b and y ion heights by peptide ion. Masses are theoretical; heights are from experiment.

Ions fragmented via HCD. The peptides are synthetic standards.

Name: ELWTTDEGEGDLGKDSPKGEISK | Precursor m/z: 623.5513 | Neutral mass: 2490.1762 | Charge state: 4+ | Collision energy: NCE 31
MZ|abundance|Annotation
147.113|300|y1
234.145|220|y2
243.134|330|b2
347.229|110|y3
379.724|50|y7++
420.238|110|y12+++
423.240|200|y8++
429.213|60|b3
477.588|160|y14+++
530.261|110|b4
533.293|140|y5
539.609|220|y16+++
544.801|60|y10++
573.312|400|y11++
582.623|150|y17+++
620.966|330|y18+++
629.854|380|y12++
654.648|539|y19+++
687.367|130|y13++
688.331|480|y20+++
715.878|729|y14++
750.357|170|y21+++
758.441|130|y7
780.399|170|y15++
808.910|999|y16++
845.473|140|y8
873.431|559|y17++
930.945|769|y18++
960.500|130|y9
981.469|430|y19++
1031.992|170|y20++
1088.595|40|y10
1145.616|60|y11
$$$$

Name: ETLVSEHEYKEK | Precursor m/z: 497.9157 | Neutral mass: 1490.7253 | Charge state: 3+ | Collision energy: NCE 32
MZ|abundance|Annotation
147.113|110|y1
231.098|30|b2
276.155|70|y2
404.250|40|y3
417.211|310|y6++
481.733|60|y7++
525.249|999|y8++
567.314|100|y4
574.783|559|y9++
631.325|160|y10++
681.849|30|y11++
696.356|110|y5
833.415|100|y6
962.458|20|y7
1049.490|90|y8
1148.558|10|y9
$$$$

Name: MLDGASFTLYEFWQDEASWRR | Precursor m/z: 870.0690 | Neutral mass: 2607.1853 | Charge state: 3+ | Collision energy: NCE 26
MZ|abundance|Annotation
175.119|29|y1
245.132|143|b2
360.159|71|b3
417.180|29|b4
460.223|43|y7++
488.217|29|b5
690.826|29|y10++
804.411|57|y6
836.879|71|y12++
893.421|71|y13++
943.945|171|y14++
1017.479|185|y15++
1060.995|442|y16++
1096.513|114|y17++
1125.024|357|y18++
1182.538|999|y19++
1239.080|114|y20++
$$$$

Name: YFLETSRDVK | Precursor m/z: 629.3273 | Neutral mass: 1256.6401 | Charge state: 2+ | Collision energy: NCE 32
MZ|abundance|Annotation
147.113|200|y1
246.181|380|y2
311.139|549|b2
361.208|20|y3
417.719|20|y7++
424.223|70|b3
474.261|190|y8++
506.740|20|b8++
517.309|20|y4
547.796|210|y9++
553.266|20|b4
604.341|110|y5
705.389|420|y6
834.432|619|y7
947.516|999|y8
1012.473|470|b8
1094.584|160|y9
1111.542|70|b9
$$$$

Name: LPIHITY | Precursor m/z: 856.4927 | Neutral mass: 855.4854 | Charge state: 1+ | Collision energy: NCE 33
MZ|abundance|Annotation
211.144|90|b2
324.228|40|b3
461.287|999|b4
533.272|320|y4
574.371|420|b5
675.419|110|b6
743.409|90|y6
$$$$

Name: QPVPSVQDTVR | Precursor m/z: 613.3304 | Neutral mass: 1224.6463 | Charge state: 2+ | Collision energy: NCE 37
MZ|abundance|Annotation
175.119|426|y1
226.119|55|b2
274.187|37|y2
325.187|130|b3
375.235|296|y3
451.241|278|y8++
490.262|111|y4
618.321|222|y5
717.389|222|y6
804.421|444|y7
901.474|999|y8
1000.542|333|y9
1097.595|19|y10
$$$$

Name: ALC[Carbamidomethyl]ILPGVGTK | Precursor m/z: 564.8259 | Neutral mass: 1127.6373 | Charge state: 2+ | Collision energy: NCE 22
MZ|abundance|Annotation
185.128|160|b2
305.182|40|y3
345.159|380|b3
458.243|190|b4
461.272|20|y5
472.765|999|y9++
529.307|70|y10++
558.325|519|y6
571.327|130|b5
671.409|370|y7
784.493|310|y8
824.470|10|b8
944.523|240|y9
$$$$

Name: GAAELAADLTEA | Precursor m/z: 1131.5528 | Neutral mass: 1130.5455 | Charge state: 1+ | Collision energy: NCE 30
MZ|abundance|Annotation
129.066|90|b2
329.146|480|b4
442.230|749|b5
513.267|909|b6
584.304|390|b7
699.331|999|b8
812.415|290|b9
$$$$

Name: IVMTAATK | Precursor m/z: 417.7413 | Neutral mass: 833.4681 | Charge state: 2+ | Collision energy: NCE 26
MZ|abundance|Annotation
147.113|20|y1
213.160|250|b2
248.160|70|y2
311.665|10|y6++
319.198|50|y3
390.235|60|y4
491.282|130|y5
622.323|999|y6
721.391|260|y7
$$$$

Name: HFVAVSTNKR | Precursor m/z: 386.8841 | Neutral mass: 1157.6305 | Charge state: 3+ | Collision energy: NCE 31
MZ|abundance|Annotation
175.119|400|y1
209.132|30|y3++
228.124|10|b4++
259.656|90|y4++
285.135|390|b2
303.172|180|y5++
303.214|130|y2
352.706|50|y6++
384.203|380|b3
388.225|90|y7++
417.257|300|y3
437.759|40|y8++
455.240|999|b4
511.293|20|y9++
518.305|360|y4
554.309|160|b5
605.337|819|y5
641.341|60|b6
704.405|120|y6
775.442|150|y7
$$$$

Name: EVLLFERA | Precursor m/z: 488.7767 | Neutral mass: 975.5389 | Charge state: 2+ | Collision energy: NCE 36
MZ|abundance|Annotation
229.118|260|b2
246.156|150|y2
342.202|40|b3
375.199|180|y3
522.267|999|y4
635.351|759|y5
731.397|20|b6
748.435|649|y6
847.504|20|y7
$$$$